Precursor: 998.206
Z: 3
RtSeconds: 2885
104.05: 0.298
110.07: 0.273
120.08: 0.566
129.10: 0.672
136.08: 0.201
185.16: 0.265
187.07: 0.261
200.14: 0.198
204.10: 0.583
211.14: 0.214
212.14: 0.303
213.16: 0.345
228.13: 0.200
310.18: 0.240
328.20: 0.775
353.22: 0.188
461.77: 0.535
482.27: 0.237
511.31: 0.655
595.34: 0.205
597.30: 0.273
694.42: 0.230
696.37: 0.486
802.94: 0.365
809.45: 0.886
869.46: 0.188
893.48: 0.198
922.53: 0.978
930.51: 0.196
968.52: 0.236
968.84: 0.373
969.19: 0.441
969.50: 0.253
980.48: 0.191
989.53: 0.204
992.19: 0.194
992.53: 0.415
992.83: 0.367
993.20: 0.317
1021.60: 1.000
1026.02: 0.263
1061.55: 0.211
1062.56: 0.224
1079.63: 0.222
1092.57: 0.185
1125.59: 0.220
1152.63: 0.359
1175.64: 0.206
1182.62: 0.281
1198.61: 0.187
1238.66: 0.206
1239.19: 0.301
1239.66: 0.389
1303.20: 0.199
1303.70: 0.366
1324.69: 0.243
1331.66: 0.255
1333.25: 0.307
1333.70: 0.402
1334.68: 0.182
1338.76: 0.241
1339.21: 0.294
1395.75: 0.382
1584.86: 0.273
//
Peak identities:
1021.60,b10
922.53,b9
809.45,b8
328.20,b3
511.31,b10^2+
204.10,y2
120.08,F immonium
461.77,b9^2+
696.37,b7
992.53,precursor-NH3^3+
1239.66,b12
1303.70,b25^2+ isotope
1152.63,b11
213.16,internal VI
104.05,M immonium
597.30,b6
110.07,H immonium
185.16,internal VI-CO
1026.02,b20^2+
187.07,y2-NH3
1324.69,y26-NH3^2+
310.18,b3-H2O
482.27,b5
1079.63,y10
1125.59,b22^2+
1061.55,b21^2+
1238.66,b24^2+
595.34,internal PGDVIL
228.13,internal LN
1303.20,b25^2+
200.14,b2
992.19,precursor-H2O^3+
1092.57,y21^2+
Putative IDs: {"KAQPGDVILVMSNGGFEGIHAKLLEALNA": "99%"}
Modified residues: none | Elemental formula: C133H218N36O40S | Matched intensity: 59% | Backbone bonds with an ion: 17 of 28 | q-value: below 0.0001 | Neutral mass: 2991.596 Da | Residues whose order the peaks leave open: K1-A2, P4-G5, N13-I19, A26-L27, N28-A29

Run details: The biological source of the sample is Akkermansia muciniphila ATCC BAA-835. The sample: strain: MucT (ATCC BAA-835); material: cells; medium: basal medium; treatment: vehicle control; time: 21 h. The protease here was trypsin. Which instrument and fragmentation? Orbitrap Exploris 480 and HCD.